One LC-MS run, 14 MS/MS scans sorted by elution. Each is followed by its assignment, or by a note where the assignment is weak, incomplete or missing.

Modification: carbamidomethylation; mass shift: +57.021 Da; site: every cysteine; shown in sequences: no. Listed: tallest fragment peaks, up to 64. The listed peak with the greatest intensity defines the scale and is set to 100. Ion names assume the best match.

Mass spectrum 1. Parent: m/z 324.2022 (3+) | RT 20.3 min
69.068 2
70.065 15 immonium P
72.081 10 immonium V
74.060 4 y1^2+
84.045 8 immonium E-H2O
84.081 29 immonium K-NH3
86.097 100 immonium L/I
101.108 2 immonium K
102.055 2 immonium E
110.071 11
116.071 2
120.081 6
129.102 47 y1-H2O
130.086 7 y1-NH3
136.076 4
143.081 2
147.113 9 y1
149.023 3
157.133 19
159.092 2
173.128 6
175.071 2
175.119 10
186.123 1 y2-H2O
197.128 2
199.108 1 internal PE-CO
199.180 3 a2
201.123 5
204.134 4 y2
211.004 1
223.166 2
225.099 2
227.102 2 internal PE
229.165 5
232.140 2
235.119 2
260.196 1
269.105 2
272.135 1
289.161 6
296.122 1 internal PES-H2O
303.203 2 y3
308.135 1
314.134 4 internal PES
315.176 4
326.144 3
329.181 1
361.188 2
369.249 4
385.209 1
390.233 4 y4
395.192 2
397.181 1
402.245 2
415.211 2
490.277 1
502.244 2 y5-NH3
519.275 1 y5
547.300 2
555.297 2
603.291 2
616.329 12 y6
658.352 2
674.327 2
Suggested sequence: LLKPESVGK (99%)

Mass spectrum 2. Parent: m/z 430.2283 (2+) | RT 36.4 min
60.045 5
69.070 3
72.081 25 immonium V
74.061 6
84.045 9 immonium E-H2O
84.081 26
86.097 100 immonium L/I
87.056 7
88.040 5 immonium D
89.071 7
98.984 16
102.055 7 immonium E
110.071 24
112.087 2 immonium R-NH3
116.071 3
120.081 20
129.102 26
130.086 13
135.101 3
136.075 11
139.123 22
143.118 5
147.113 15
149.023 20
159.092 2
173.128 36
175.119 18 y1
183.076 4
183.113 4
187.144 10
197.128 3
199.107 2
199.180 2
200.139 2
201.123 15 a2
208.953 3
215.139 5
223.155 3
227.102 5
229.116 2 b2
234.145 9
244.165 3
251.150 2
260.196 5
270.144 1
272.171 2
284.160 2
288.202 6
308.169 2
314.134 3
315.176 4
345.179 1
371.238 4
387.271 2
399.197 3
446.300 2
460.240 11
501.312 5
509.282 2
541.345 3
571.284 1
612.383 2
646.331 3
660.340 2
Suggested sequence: LDDLVER (35%)

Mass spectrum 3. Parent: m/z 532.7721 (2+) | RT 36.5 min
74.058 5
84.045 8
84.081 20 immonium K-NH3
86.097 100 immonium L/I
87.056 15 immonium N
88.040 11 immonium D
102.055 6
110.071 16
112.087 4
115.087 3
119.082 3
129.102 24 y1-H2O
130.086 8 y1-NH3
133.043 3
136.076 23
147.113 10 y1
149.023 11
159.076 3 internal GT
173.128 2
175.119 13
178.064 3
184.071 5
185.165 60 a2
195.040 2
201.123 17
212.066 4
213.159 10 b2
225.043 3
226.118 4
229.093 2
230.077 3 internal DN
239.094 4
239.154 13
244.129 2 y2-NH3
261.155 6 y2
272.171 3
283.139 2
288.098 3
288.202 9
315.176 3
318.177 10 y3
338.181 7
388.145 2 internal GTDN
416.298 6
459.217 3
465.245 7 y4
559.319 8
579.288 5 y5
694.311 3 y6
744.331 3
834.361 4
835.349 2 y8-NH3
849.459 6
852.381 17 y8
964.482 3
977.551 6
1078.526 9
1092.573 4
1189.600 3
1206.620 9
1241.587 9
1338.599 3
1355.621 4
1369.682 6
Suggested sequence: LVGTDNFGNK (99%)

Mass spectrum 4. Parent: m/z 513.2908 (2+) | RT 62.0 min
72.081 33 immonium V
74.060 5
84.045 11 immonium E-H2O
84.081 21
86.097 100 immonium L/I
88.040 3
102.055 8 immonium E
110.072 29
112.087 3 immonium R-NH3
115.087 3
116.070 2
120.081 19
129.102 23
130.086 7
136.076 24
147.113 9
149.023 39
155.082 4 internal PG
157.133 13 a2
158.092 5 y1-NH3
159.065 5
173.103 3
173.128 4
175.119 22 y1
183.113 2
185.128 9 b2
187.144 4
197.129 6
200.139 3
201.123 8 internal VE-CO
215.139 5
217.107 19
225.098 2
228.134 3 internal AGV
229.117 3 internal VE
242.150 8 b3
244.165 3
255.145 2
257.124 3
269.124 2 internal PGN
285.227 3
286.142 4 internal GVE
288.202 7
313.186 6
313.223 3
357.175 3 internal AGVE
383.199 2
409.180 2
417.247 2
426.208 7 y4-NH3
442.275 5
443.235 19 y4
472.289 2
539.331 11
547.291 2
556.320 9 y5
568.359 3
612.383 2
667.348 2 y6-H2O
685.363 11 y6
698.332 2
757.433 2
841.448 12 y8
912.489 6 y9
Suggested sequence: IAGVEIPGNR (99%)

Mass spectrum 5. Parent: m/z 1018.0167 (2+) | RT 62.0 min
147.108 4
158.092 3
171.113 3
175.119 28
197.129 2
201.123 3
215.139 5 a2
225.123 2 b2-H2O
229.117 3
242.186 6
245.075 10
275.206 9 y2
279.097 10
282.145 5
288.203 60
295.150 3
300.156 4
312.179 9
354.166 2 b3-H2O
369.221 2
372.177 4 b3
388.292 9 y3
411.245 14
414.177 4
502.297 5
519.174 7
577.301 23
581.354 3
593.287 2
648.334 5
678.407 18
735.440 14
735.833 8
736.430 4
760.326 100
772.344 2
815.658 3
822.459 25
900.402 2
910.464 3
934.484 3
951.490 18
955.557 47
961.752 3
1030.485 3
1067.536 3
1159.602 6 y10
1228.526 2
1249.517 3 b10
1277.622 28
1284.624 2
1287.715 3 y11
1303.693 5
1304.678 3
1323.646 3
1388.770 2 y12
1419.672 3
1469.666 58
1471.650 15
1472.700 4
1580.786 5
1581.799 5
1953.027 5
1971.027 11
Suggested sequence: ELEM[Oxidation]QTKDEEVAEVLKK (90%)

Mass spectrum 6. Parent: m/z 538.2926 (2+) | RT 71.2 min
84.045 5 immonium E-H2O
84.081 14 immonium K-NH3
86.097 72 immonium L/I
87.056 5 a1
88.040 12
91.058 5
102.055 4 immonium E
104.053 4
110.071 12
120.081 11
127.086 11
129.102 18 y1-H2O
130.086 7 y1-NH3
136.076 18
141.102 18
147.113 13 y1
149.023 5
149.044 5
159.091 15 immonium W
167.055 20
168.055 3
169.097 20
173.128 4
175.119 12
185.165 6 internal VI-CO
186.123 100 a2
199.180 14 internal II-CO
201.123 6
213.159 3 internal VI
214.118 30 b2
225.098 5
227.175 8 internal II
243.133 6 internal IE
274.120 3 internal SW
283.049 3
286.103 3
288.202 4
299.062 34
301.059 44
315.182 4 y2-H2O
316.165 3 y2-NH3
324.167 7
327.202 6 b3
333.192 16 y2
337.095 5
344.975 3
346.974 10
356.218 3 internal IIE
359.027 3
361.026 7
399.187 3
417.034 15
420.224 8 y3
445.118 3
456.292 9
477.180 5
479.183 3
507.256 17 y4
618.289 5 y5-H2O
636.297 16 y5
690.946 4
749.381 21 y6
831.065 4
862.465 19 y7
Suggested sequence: NVIIESSWK (99%)

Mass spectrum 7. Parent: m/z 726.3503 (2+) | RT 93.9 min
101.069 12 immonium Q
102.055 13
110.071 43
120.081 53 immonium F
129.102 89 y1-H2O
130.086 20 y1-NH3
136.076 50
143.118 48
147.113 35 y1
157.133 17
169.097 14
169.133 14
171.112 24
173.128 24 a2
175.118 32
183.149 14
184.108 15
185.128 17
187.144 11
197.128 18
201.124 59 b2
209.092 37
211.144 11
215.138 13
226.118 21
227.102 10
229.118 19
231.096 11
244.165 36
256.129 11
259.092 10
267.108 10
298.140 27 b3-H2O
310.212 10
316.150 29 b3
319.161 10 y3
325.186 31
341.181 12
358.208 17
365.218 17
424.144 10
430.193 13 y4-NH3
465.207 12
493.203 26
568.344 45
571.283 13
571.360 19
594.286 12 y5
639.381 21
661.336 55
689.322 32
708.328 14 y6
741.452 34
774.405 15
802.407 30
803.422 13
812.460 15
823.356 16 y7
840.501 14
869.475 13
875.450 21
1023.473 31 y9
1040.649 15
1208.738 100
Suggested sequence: ISDISLDNFQGDK (99%)

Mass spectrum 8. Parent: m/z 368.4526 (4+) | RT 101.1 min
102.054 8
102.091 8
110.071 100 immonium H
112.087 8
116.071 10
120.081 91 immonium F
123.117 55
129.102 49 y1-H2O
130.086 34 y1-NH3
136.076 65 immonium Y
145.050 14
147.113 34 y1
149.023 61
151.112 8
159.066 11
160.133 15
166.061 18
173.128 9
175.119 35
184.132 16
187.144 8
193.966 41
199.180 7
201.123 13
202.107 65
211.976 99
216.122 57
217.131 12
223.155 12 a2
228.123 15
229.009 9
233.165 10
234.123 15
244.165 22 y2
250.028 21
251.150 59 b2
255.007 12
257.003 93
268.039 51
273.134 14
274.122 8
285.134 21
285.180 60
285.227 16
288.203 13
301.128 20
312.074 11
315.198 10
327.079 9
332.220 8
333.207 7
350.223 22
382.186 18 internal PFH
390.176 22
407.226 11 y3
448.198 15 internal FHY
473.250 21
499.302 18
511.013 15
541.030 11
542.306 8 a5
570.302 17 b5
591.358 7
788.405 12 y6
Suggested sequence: LHVYGLPFHYPK (99%)

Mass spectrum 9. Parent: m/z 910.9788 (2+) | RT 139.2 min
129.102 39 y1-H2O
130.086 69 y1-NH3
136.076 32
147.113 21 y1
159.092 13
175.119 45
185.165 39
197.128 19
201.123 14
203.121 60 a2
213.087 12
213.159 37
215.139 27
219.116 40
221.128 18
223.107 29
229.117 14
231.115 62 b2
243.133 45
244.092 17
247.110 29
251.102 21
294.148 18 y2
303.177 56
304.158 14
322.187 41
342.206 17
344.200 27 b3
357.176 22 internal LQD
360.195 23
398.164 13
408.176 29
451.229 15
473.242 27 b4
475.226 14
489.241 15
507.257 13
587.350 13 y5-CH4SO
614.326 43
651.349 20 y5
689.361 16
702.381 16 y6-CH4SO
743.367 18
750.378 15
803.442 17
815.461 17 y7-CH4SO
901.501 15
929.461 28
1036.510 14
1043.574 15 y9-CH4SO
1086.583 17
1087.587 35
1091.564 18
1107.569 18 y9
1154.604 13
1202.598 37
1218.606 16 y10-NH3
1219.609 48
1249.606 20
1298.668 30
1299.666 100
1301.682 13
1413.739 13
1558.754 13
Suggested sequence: MVLELQDLLDKTQM[Oxidation]K (98%)

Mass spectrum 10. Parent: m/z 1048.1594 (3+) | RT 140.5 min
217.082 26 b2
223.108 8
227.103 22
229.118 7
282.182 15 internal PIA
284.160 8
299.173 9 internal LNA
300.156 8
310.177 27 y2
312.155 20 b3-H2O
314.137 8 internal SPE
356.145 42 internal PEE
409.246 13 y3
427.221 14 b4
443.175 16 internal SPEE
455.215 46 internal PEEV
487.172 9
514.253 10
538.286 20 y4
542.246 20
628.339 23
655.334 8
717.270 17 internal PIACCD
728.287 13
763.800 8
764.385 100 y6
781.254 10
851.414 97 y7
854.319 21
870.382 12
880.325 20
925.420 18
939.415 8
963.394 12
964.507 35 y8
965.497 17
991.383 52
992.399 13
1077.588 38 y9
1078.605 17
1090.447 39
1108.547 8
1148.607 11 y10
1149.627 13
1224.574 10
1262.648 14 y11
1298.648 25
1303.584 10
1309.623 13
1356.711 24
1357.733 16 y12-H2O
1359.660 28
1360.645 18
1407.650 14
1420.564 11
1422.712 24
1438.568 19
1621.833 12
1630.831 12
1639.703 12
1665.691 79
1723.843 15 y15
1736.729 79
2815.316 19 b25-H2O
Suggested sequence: ESIPIACCDHHVSTCLNALLSPEEVYK (90%)

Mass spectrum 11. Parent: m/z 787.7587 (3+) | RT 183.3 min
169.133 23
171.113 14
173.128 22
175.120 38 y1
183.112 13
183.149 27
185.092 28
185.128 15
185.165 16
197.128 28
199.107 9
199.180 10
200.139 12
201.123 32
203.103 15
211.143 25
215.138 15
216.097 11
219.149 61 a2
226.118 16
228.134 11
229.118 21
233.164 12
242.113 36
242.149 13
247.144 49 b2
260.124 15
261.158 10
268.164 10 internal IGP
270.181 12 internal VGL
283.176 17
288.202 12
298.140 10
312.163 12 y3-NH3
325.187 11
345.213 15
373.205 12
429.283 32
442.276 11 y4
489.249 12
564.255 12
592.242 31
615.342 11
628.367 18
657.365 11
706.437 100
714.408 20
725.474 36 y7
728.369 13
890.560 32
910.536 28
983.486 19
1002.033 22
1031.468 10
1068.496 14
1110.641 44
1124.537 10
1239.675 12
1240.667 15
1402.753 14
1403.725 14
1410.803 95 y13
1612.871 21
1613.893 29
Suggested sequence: VFIPQDNHPDINFVGLLIGPR (90%)

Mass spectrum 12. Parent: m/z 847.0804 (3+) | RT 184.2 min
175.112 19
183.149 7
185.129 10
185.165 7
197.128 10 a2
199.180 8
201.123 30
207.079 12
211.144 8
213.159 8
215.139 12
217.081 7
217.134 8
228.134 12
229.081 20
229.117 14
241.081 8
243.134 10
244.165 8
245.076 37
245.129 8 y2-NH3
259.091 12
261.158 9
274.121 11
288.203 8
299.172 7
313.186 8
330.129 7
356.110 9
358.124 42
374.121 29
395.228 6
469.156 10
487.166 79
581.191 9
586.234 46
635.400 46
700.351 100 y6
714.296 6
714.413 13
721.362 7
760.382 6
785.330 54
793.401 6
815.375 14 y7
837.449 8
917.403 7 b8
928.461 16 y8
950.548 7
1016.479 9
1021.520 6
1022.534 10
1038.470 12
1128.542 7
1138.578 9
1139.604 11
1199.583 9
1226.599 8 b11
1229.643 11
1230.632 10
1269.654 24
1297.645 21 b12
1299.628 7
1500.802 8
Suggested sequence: [Gln->pyro-Glu]-QLFGDCGRPLVAWQIDPFGHSR (90%)

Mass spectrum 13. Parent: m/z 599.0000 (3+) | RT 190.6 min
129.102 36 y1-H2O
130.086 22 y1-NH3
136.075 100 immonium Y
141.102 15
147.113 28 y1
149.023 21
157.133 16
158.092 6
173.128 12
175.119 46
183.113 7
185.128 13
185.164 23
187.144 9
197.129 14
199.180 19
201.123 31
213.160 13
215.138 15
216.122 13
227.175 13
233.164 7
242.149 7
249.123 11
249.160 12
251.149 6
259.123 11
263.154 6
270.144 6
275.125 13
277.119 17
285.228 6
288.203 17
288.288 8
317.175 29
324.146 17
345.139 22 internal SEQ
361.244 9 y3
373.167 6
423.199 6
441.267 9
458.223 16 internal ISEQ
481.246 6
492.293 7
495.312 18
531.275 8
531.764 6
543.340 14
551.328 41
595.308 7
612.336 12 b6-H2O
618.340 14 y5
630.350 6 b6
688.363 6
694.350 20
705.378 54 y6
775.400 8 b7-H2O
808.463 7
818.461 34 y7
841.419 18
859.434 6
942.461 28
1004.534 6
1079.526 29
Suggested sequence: QTLSSLYAIISEQLTK (90%)

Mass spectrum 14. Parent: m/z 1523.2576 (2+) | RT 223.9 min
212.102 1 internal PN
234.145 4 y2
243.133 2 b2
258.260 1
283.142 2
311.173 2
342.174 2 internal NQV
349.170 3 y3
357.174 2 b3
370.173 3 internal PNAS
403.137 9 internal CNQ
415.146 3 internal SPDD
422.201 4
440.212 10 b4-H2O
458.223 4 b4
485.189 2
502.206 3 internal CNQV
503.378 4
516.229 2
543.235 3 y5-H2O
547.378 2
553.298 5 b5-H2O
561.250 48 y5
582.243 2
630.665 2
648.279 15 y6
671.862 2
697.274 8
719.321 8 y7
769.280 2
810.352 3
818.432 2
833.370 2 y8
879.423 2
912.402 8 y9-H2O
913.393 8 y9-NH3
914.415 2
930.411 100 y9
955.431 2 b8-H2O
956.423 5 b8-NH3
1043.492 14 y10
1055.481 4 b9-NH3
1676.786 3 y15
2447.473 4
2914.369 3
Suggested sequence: ELNTICNQVLALLEDYLLPNASPDDSK (90%)

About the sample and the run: The sample was sourced from Schistosoma mansoni. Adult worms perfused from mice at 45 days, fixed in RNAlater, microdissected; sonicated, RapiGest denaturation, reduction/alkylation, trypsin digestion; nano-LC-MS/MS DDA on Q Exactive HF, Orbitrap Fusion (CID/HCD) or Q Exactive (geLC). Sample conditions: material: male posterior third (back end); time: adult, 45 days after mouse infection; sex: male. Digestion of the proteins employed trypsin.